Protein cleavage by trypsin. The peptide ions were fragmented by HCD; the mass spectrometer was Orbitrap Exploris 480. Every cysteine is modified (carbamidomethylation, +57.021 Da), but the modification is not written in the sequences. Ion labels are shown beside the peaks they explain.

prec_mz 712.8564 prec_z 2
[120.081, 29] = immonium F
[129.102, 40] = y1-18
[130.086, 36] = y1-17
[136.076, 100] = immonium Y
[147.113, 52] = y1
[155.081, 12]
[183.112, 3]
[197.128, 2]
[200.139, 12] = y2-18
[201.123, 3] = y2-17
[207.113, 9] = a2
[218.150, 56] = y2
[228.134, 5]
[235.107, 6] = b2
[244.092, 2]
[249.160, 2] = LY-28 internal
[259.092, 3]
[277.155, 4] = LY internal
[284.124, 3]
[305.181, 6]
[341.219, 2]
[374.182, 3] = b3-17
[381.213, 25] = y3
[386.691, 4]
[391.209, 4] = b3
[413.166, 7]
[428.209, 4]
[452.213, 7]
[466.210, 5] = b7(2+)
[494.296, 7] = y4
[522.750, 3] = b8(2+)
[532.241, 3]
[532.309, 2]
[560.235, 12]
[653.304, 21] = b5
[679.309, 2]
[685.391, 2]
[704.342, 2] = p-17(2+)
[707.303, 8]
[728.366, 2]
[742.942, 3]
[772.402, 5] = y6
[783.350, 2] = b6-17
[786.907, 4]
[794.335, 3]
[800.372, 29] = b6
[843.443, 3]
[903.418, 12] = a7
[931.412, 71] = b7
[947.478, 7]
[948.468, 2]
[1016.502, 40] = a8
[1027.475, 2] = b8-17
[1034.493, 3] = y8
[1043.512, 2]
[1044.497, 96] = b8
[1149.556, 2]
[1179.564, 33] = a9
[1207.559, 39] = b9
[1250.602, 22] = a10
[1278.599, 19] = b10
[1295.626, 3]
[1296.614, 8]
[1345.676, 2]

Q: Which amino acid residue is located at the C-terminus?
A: That is lysine (K).

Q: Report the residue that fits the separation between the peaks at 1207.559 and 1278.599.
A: Gap 71.040: alanine (A), residue mass 71.037.

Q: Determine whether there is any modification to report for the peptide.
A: No reportable modification.

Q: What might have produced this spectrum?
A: YARFDFMLYAK (0.99)

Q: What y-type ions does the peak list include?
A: y1, y2, y3, y4, y6 and y8.